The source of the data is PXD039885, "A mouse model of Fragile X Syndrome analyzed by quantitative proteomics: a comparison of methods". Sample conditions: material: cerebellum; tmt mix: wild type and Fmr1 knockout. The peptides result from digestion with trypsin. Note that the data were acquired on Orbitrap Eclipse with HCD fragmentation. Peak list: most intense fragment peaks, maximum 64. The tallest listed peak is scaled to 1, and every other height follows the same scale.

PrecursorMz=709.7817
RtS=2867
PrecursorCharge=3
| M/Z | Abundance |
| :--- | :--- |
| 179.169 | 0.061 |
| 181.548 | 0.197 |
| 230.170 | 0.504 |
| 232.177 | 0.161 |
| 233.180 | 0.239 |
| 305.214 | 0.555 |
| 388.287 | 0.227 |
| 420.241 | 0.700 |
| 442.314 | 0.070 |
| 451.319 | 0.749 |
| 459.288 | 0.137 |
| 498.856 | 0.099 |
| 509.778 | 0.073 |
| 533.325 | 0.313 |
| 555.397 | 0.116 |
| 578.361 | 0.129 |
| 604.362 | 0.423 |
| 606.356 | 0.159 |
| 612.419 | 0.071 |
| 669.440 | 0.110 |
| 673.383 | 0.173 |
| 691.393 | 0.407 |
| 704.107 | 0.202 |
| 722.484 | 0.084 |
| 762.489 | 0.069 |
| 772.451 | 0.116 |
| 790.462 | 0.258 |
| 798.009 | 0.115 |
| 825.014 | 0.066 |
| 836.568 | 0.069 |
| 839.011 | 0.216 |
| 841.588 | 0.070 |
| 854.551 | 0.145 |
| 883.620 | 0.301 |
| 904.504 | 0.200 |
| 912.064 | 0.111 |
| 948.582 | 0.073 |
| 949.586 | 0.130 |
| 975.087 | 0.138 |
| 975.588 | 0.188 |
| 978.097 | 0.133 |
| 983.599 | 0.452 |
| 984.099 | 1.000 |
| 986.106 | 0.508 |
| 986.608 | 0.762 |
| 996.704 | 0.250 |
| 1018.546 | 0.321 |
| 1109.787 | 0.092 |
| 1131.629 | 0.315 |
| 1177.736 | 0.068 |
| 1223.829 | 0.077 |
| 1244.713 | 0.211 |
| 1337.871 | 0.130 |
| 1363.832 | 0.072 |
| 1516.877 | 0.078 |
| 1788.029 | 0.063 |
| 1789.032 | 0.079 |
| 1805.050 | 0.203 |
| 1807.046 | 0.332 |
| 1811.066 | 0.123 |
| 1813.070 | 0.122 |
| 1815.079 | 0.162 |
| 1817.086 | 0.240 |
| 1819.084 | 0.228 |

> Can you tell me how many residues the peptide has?
11 residues long.

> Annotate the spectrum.
y1 +K[TMTpro] = 451.319, y2 +K[TMTpro] = 883.620, y2++ = 442.314, y3 +L = 996.704, y3++ = 498.856, y4 +L = 1109.787, y4++ = 555.397, y5 +N = 1223.829, y5++ = 612.419, y6 +N = 1337.871, y6++ = 669.440, y8++ +SV = 762.489, y9++ +A = 798.009, y10++ +L = 854.551, b1 +[TMTpro]-D = 420.241, b2 +L = 533.325, b3 +A = 604.362, b4 +S = 691.393, b5 +V = 790.462, b6 +N = 904.504, b7 +N = 1018.546, b8 +L = 1131.629, b9 +L = 1244.713, b10++ +K[TMTpro] = 839.011, b4-H2O = 673.383, b5-H2O = 772.451, p-NH3+++ = 704.107, tag ion = 305.214

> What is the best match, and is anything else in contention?
* [TMTpro]-DLASVNNLLK[TMTpro]K[TMTpro], 0.99

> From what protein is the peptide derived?
Spectrin alpha chain, non-erythrocytic 1 (Sptan1, P16546), residues 1689 to 1699.

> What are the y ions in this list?
y1, y2, y3, y4, y5, y6, y8, y9 and y10.

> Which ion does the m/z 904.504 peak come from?
The annotation at m/z 904.504 is b6, which stands for the first 6 residues (DLASVN), charge 1+.

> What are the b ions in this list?
b1, b2, b3, b4, b5, b6, b7, b8, b9 and b10.